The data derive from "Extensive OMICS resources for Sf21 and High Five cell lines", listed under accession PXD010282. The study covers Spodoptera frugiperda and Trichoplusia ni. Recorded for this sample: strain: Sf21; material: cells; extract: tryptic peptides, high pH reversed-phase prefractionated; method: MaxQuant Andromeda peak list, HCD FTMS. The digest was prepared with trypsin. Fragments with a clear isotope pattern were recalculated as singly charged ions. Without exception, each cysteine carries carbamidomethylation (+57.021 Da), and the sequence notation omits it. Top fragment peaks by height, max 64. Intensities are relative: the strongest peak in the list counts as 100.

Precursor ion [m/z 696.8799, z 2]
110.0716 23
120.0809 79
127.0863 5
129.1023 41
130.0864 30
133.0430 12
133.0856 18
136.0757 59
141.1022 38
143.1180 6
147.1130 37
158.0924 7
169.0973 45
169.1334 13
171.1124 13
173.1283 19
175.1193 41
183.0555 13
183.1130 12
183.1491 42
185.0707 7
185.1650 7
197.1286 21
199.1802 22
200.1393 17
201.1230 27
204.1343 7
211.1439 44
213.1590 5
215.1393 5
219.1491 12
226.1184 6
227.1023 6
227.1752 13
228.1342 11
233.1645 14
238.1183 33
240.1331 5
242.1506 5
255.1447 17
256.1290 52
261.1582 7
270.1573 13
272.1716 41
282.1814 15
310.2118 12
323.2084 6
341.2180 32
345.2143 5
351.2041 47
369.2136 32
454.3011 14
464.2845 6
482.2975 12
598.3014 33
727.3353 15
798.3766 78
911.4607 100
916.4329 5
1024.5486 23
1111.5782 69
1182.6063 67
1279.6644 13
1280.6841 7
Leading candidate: unassigned
Observed mass: 1391.745 Da